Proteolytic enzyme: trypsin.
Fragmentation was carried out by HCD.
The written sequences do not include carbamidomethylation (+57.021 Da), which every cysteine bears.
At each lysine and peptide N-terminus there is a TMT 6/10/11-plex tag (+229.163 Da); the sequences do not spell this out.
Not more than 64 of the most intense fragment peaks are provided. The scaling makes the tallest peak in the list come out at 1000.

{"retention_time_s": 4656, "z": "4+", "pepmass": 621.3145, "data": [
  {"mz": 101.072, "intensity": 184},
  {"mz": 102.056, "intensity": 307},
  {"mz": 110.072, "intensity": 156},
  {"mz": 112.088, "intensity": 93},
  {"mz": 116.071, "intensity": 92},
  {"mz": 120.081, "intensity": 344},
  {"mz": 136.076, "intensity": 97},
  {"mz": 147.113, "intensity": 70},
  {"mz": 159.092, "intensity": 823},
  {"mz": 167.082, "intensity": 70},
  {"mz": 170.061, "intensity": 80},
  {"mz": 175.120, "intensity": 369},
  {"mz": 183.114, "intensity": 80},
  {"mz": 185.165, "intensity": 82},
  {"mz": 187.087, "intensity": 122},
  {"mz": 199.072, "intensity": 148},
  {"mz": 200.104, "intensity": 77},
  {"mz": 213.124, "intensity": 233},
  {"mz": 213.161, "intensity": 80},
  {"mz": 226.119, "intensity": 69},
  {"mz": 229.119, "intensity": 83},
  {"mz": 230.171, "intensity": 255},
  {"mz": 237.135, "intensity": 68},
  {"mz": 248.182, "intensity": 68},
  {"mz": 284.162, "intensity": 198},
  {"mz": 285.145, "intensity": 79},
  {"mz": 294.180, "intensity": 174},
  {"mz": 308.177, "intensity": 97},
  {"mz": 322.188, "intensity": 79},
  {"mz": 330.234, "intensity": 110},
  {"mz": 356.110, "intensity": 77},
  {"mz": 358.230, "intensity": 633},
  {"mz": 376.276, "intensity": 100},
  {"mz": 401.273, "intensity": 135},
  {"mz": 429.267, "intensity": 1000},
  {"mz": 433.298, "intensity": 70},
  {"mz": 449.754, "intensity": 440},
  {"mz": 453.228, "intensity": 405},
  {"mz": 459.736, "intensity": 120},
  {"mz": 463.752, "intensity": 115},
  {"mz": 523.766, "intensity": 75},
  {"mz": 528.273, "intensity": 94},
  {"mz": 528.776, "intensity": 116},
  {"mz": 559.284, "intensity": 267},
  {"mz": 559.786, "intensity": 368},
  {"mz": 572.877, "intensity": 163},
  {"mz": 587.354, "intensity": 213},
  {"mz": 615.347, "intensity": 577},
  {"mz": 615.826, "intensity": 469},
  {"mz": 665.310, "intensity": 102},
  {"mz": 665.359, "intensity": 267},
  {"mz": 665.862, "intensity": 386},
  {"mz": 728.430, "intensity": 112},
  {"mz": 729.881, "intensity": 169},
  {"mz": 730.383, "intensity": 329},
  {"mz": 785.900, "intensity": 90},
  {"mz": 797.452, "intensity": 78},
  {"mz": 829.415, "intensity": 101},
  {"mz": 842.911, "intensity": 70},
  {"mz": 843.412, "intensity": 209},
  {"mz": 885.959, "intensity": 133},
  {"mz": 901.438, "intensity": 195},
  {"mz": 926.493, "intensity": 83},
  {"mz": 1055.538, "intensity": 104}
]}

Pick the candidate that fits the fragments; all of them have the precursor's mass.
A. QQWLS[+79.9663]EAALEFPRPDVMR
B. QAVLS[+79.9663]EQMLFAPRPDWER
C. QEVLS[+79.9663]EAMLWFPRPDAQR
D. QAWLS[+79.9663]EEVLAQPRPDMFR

Candidate D.

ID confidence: 99%
Peak assignments: 175.120 (y1); 322.188 (y2); 453.228 (y3); 665.310 (y5); 459.736 (y7(2+)); 523.766 (y8(2+)); 559.284 (y9(2+)); 615.826 (y10(2+)); 665.359 (y11(2+)); 729.881 (y12(2+)); 358.230 (b1); 429.267 (b2); 615.347 (b3); 728.430 (b4); 901.438 (y7-17); 797.452 (b5-98); 926.493 (b6-98); 1055.538 (b7-98); 330.234 (a1); 401.273 (a2); 587.354 (a3); 185.165 (VL-28 internal); 200.104 (AQ internal); 213.161 (VL internal); 226.119 (QP internal); 229.119 (EV internal); 101.072 (Imm-Q); 102.056 (Imm-E); 112.088 (Imm-R-17); 120.081 (Imm-F); 159.092 (Imm-W); 230.171 (cleaved tag); 559.786 (y9(2+)+i); 665.862 (y11(2+)+i)